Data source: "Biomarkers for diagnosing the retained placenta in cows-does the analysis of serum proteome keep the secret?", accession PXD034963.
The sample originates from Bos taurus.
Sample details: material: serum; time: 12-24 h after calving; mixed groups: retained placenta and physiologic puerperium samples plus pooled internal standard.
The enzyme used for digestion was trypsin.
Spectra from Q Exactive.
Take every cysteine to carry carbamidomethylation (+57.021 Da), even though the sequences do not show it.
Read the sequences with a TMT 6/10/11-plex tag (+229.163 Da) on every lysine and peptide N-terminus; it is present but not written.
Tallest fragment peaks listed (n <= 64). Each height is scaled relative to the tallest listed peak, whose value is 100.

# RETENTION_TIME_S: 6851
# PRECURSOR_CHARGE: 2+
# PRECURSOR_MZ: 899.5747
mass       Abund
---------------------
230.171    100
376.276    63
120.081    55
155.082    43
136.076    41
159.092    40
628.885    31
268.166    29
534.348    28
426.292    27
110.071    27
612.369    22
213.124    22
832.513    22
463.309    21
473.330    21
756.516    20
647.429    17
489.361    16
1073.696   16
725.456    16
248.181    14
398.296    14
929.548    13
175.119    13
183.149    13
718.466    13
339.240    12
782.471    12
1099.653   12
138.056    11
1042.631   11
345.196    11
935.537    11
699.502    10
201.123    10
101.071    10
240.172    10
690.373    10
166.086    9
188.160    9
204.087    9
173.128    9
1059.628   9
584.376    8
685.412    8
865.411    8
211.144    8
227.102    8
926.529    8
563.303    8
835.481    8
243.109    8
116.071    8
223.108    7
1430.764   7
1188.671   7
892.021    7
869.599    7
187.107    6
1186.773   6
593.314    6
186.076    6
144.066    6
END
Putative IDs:
- PVWLGFLGPIIK: almost certain
Modified residues: only the fixed ones
Monoisotopic mass: 1797.1322 Da
Error: +1.4 ppm
Protein: ferroxidase (CP, A0A3Q1NJB1)
Position in protein: 87-98
Neutral mass: 1797.135 Da
Order not fixed by the main ion series: P1-V2, P9-I10
Fragment matches:
120.081 → imm F
159.092 → imm W
230.171 → whole tag
268.166 → internal-LGP
376.276 → y_1
398.296 → a_2
426.292 → b_2
489.361 → y_2
584.376 → a_3
612.369 → b_3
699.502 → y_4
725.456 → b_4
756.516 → y_5
782.471 → b_5
869.599 → y_6
929.548 → b_6
1042.631 → b_7
1073.696 → y_8
1099.653 → b_8
1186.773 → y_9